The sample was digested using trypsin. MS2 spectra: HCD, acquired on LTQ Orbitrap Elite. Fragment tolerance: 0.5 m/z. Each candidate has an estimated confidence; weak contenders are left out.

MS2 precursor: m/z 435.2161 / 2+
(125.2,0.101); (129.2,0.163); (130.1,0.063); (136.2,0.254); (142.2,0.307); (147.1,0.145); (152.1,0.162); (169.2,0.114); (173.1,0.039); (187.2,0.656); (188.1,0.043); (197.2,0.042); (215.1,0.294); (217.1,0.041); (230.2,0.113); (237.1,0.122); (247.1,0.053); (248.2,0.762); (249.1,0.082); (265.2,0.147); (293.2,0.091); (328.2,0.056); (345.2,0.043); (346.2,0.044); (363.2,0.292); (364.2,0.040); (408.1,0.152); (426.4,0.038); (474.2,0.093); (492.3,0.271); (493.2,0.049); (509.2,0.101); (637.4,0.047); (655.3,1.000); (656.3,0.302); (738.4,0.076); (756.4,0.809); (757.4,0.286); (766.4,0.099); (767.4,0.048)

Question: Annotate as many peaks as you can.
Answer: 147.1: y1 | 248.2: y2 | 363.2: y3 | 492.3: y4 | 655.3: y5 | 328.2: y5^2 | 756.4: y6 | 215.1: b2 | 129.2: y1-H2O | 230.2: y2-H2O | 345.2: y3-H2O | 346.2: y3-NH3 | 474.2: y4-H2O | 637.4: y5-H2O | 738.4: y6-H2O | 197.2: b2-H2O | 187.2: a2 | 426.4: p-H2O^2 | 136.2: immonium Y | 364.2: y3 isotope | 493.2: y4 isotope | 656.3: y5 isotope | 757.4: y6 isotope

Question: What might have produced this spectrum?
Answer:
#1 LTYEDTK (0.99)